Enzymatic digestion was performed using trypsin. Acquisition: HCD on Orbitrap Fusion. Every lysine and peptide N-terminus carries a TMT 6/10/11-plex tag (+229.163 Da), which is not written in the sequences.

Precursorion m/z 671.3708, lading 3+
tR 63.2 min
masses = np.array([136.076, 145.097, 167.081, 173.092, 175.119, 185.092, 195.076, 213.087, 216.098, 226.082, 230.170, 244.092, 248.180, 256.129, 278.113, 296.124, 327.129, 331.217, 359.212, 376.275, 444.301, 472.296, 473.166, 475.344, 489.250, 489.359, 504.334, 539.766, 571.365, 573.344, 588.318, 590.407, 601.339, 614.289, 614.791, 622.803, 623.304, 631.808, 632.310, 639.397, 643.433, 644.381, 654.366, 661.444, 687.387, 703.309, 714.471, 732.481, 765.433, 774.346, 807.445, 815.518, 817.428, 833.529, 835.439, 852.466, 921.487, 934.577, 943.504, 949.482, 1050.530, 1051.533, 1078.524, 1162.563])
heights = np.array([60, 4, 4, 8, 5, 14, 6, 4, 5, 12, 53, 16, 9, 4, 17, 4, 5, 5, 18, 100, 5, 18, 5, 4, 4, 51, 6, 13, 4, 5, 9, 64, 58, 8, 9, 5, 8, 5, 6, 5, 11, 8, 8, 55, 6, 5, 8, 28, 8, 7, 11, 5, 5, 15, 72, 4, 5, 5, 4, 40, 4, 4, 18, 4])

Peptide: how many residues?
Peptide length = 14 residues.

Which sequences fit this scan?
EIEAYNETTAATLK (0.99)

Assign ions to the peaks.
| m/z | ion |
|---|---|
| 136.076 | immonium Y |
| 145.097 | TA-CO internal |
| 173.092 | TA internal |
| 216.098 | NE-CO internal |
| 226.082 | NE-H2O internal |
| 230.170 | intact tag |
| 244.092 | NE internal |
| 278.113 | YN internal |
| 331.217 | a1 |
| 359.212 | b1 |
| 376.275 | y1 |
| 444.301 | a2 |
| 472.296 | b2 |
| 489.359 | y2 |
| 573.344 | a3 |
| 590.407 | y3 |
| 601.339 | b3 |
| 643.433 | y4-H2O |
| 654.366 | b4-H2O |
| 661.444 | y4 |
| 714.471 | y5-H2O |
| 732.481 | y5 |
| 807.445 | a5 |
| 815.518 | y6-H2O |
| 817.428 | b5-H2O |
| 833.529 | y6 |
| 835.439 | b5 |
| 921.487 | a6 |
| 934.577 | y7 |
| 949.482 | b6 |
| 1050.530 | a7 |
| 1051.533 | a7 iso1 |
| 1078.524 | b7 |

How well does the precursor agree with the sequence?
Using the theoretical m/z of 671.3699, one obtains an error of +1.3 ppm.

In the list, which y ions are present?
y1, y2, y3, y4, y5, y6 and y7.

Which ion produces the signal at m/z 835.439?
m/z 835.439: b5, the first 5 residues (EIEAY), charge 1+.